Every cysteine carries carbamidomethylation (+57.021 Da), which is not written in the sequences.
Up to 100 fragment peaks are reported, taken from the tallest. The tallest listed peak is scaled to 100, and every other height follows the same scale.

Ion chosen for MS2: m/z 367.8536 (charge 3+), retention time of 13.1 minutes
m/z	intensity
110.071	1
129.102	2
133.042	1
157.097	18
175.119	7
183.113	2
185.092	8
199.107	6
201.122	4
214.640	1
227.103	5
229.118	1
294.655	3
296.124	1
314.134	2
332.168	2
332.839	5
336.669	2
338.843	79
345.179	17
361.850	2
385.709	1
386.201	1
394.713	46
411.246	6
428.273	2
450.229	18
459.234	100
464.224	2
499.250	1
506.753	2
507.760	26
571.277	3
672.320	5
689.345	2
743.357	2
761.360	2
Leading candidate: SPEVTCPRR
Confidence: 99%
Other possibilities: -
Error: -0.6 ppm | Precursor neutral mass: 1100.539 Da | Order not fixed by the main ion series: P7-R8
Peak labels:
- Imm-C(cam), 133.042
- a2, 157.097
- y1, 175.119
- int VT-H2O, 183.113
- b2, 185.092
- int PE-CO, 199.107
- int VT, 201.122
- y3++, 214.640
- int PE, 227.103
- int EV, 229.118
- y4++, 294.655
- b3-H2O, 296.124
- b3, 314.134
- y5-NH3++, 336.669
- y8+++, 338.843
- y5++, 345.179
- prec-H2O+++, 361.850
- y6-H2O++, 385.709
- y6-NH3++, 386.201
- y6++, 394.713
- y3-NH3, 411.246
- y3, 428.273
- y7-H2O++, 450.229
- y7++, 459.234
- b8++, 464.224
- y8-NH3++, 499.250
- y8++, 507.760
- y4-NH3, 571.277
- y5-NH3, 672.320
- y5, 689.345

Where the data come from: Experimental condition: run type: standard. Fragmented using HCD. Origin: chemical peptide synthesis.